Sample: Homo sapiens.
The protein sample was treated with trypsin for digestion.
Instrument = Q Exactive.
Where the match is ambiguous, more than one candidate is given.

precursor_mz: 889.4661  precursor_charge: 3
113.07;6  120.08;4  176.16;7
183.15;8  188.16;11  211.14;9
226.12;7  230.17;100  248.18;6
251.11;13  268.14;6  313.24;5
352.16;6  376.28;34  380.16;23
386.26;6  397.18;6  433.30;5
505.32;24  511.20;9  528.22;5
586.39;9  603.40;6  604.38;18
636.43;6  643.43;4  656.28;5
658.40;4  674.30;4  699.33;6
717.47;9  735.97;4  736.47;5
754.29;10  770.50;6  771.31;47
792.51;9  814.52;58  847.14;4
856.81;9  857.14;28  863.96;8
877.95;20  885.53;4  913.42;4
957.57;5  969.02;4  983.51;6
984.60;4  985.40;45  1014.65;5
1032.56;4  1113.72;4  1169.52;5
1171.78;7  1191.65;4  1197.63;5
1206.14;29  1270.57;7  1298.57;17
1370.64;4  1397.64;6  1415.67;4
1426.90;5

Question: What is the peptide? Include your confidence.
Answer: [+42.0106]-S[+79.9663]REMQDVDLAEVK[+229.1629]PLVEK[+229.1629] [confident, 99%]

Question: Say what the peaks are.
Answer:
| m/z | ion |
|---|---|
| 376.28 | y1 |
| 505.32 | y2 |
| 604.38 | y3 |
| 717.47 | y4 |
| 814.52 | y5 |
| 1171.78 | y6 |
| 586.39 | y6(2+) |
| 735.97 | y9(2+) |
| 792.51 | y10(2+) |
| 268.14 | b2-H3PO4 |
| 397.18 | b3-H3PO4 |
| 528.22 | b4-H3PO4 |
| 656.28 | b5-H3PO4 |
| 771.31 | b6-H3PO4 |
| 985.40 | b8-H3PO4 |
| 1169.52 | b10-H3PO4 |
| 1298.57 | b11-H3PO4 |
| 1397.64 | b12-H3PO4 |
| 699.33 | b12-H3PO4(2+) |
| 877.95 | b13-H3PO4(2+) |
| 1032.56 | b16-H3PO4(2+) |
| 856.81 | precursor-H3PO4(3+) |
| 183.15 | PL-CO internal |
| 211.14 | PL internal |
| 230.17 | cleaved tag |
| 736.47 | y9(2+) iso1 |

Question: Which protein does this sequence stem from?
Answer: Protein NDRG1 (NDRG1, Q92597), residues 2 to 19.

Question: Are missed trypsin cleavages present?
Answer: 1 missed: after R2.

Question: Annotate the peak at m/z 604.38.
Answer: m/z 604.38 is due to y3, that is, the last 3 residues (VEK), charge 1+.

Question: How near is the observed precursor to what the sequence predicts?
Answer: Theory gives m/z 889.4674; the error is then -1.5 ppm.